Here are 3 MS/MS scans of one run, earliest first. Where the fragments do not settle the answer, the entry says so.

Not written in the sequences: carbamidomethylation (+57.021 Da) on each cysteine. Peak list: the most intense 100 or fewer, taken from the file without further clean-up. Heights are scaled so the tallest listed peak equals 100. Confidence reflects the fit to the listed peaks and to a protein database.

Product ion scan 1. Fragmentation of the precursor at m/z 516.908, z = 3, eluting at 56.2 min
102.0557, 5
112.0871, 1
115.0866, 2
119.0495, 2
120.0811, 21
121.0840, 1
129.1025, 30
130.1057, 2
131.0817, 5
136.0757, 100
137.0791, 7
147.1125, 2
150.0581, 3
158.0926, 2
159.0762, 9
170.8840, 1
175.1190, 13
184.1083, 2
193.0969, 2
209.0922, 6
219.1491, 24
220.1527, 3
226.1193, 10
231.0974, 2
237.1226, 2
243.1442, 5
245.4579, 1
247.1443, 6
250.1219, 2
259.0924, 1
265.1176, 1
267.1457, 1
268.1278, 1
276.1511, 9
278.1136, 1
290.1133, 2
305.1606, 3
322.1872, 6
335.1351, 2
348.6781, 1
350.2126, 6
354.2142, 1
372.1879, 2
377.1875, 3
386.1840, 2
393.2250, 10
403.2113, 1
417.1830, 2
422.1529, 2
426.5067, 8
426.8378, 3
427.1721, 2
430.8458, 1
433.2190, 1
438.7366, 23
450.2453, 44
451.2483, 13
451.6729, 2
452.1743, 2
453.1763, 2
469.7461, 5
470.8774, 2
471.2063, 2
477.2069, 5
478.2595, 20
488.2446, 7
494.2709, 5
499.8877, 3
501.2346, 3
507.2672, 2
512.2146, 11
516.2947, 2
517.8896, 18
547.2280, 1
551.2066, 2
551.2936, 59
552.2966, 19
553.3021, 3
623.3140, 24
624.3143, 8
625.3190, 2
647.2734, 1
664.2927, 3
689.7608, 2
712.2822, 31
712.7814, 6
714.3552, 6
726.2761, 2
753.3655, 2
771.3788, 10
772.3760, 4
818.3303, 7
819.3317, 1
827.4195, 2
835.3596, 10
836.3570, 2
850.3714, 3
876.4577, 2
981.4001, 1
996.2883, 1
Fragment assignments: 175.1190 is y1+ +R, 322.1872 is y2+ +F, 393.2250 is y3+ +A, 450.2453 is y4+ +G, 551.2936 is y5+ +T, 276.1511 is y5++, 714.3552 is y6+ +Y, 771.3788 is y7+ +G, 243.1442 is b2+ +NK, 372.1879 is b3+ +E, 501.2346 is b4+ +E, 664.2927 is b5+ +Y, 835.3596 is b7+ +NG, 158.0926 is y1-NH3+, 305.1606 is y2-NH3+, 433.2190 is y4-NH3+, 267.1457 is y5-H2O++, 348.6781 is y6-H2O++, 753.3655 is y7-H2O+, 377.1875 is y7-H2O++, 226.1193 is b2-NH3+, 647.2734 is b5-NH3+, 818.3303 is b7-NH3+, 981.4001 is b8-NH3+, 131.0817 is internal-TG-CO, 159.0762 is internal-TG, 231.0974 is internal-EE-CO, 237.1226 is internal-YT-CO, 259.0924 is internal-EE, 265.1176 is internal-YT, 278.1136 is internal-YN, 335.1351 is internal-YNG, 422.1529 is internal-EEY, 102.0557 is imm. E, 112.0871 is imm. R-NH3, 120.0811 is imm. F, 136.0757 is imm. Y, 121.0840 is imm. F isotope, 137.0791 is imm. Y isotope, 451.2483 is y4+ isotope, 552.2966 is y5+ isotope, 553.3021 is y5+ 2nd isotope, 772.3760 is y7+ isotope, 819.3317 is b7-NH3+ isotope, 836.3570 is b7+ isotope
Putative IDs:
* NKEEYNGYTGAFR (almost certain)

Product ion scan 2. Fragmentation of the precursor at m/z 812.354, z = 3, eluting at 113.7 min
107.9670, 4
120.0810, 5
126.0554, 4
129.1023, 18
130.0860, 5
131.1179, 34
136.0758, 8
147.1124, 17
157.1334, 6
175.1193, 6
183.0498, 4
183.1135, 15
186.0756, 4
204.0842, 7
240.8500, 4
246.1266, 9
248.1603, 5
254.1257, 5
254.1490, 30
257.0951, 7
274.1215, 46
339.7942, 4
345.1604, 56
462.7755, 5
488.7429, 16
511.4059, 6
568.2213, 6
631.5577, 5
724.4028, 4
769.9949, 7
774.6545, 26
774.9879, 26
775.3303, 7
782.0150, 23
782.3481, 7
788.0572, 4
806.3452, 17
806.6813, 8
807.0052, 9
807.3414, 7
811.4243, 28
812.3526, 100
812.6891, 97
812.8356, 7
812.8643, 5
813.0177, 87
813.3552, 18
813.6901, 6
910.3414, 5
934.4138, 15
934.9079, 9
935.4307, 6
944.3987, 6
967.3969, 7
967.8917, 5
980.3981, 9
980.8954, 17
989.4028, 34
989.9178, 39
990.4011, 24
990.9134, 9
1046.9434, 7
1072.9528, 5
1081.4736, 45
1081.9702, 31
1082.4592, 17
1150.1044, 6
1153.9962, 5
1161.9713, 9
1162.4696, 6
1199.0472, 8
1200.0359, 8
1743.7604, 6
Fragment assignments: 147.1124 is y1+ +K, 248.1603 is y2+ +T, 568.2213 is y4+ +CC, 989.4028 is y16++, 1081.4736 is y18++ +AI, 774.6545 is y19+++ +C, 274.1215 is b2+ +LC, 345.1604 is b3+ +A, 934.4138 is b16++, 129.1023 is y1-H2O+, 130.0860 is y1-NH3+, 980.3981 is y16-H2O++, 980.8954 is y16-NH3++, 1072.9528 is y18-NH3++, 246.1266 is a2+, 806.3452 is parent-H2O+++, 812.3526 is parent+++, 136.0758 is imm. Y, 774.9879 is y19+++ isotope, 806.6813 is parent-H2O+++ isotope, 812.6891 is parent+++ isotope, 813.0177 is parent+++ 2nd isotope, 813.3552 is parent+++ 3rd isotope, 934.9079 is b16++ isotope, 1081.9702 is y18++ isotope
Putative IDs:
* LCAIPNLRENYGELADCCTK with a calcium ion in place of two protons (+37.947 Da) (unlocalised) (about even)

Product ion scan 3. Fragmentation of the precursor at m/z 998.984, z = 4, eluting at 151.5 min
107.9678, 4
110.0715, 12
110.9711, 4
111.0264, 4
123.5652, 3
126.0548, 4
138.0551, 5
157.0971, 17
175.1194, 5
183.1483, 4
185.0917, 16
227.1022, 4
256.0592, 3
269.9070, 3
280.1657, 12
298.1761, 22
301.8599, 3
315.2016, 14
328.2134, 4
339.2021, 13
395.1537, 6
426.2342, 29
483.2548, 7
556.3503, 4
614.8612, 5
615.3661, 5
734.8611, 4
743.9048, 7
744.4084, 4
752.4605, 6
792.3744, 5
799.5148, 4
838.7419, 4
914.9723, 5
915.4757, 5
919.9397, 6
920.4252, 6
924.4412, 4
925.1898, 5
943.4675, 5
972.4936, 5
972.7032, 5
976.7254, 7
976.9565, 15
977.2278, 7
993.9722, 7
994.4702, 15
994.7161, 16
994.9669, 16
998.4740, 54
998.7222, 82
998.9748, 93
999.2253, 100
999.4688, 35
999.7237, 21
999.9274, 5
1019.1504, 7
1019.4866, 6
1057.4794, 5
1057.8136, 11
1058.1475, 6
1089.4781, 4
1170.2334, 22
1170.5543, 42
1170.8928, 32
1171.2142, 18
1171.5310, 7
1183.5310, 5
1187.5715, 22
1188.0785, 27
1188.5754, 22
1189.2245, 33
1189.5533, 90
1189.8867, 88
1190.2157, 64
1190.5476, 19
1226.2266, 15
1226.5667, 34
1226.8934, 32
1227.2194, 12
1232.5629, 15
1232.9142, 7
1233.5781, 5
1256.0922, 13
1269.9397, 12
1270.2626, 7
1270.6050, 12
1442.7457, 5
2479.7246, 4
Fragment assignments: 175.1194 is y1+ +R, 614.8612 is y10++, 743.9048 is y12++ +EE, 914.9723 is y15++ +VQD, 972.4936 is y16++ +D, 1187.5715 is y20++, 1256.0922 is y21++ +H, 1170.2334 is y30+++, 1189.2245 is y31+++ +G, 976.7254 is y34++++ +PLQ, 185.0917 is b2+ +SP, 298.1761 is b3+ +L, 426.2342 is b4+ +Q, 483.2548 is b5+ +G, 280.1657 is b3-H2O+, 920.4252 is b9-NH3+, 157.0971 is a2+, 993.9722 is parent-H2O++++, 998.4740 is parent++++, 227.1022 is internal-PE, 339.2021 is internal-PLQ, 110.0715 is imm. H, 615.3661 is y10++ isotope, 744.4084 is y12++ isotope, 915.4757 is y15++ isotope, 998.7222 is parent++++ isotope, 998.9748 is parent++++ 2nd isotope, 999.2253 is parent++++ 3rd isotope, 1188.0785 is y20++ isotope, 1188.5754 is y20++ 2nd isotope, 1189.5533 is y31+++ isotope, 1189.8867 is y31+++ 2nd isotope, 1190.2157 is y31+++ 3rd isotope
Putative IDs:
* SPLQGPELDLDSIDHPMSDDVQDEEVPQSRPILYR picked at isotope +2 (highly likely)
Protein: Proline-rich acidic protein 1 (Prap1, Q80XD8); Species: Mus musculus

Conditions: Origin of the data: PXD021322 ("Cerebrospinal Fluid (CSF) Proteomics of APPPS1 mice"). Sample species: Mus musculus. Recorded for this sample: material: cerebrospinal fluid; time: adult. The protease here was trypsin. Spectra were acquired by HCD fragmentation; the instrument was Q Exactive.